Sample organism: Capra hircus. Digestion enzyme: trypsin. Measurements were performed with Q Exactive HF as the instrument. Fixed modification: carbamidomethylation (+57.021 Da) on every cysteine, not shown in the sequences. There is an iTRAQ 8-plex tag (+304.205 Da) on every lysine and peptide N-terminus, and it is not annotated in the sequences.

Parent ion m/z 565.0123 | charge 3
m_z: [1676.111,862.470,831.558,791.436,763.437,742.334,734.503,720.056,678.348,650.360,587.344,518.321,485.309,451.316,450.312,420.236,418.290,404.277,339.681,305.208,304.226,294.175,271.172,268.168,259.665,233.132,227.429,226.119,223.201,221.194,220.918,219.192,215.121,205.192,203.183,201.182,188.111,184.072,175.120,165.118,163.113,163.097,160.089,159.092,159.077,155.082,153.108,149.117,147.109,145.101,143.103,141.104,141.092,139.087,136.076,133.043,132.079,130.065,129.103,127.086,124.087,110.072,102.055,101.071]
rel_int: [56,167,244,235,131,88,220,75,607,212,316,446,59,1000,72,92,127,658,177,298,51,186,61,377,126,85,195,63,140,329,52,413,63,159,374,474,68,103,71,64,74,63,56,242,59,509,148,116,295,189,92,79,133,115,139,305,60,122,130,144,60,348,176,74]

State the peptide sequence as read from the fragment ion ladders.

The precursor m/z of 565.0123 at charge 3+ translates to a neutral mass of 1692.015 Da.

y ladder, read from the C-terminal end, beginning with water plus a proton (19.018):
y1 451.316: +432.298 = K(+304.21)
y? 734.503: +283.187 = an open gap
y? 831.558: +97.055 = P
Subtract the last y ion from the whole peptide (MH+): 861.46 = an open gap

b ions read from the N-terminal end; the starting point is a proton (1.007):
b1 404.277: +403.270 = V with the terminal +304.21
b2 518.321: +114.044 = N
b3 678.348: +160.027 = C(+57.02)
b4 791.436: +113.088 = L/I
b5 862.470: +71.034 = A

Sequence with mass gaps: VNCLAP<283.187>K. L = Leu or Ile.

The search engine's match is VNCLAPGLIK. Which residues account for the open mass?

283.187: GLI, 283.190 by calculation
The whole peptide comes to 1692.022 Da, against 1692.015 measured.

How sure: confident, 99%
Peak labels: 451.316 y1 | 404.277 b1 | 678.348 b3 | 518.321 b2 | 133.043 Imm-C(cam) | 305.208 intact tag | 831.558 y5 | 791.436 b4 | 734.503 y4 | 650.360 a3 | 862.470 b5 | 763.437 a4 | 226.119 APG internal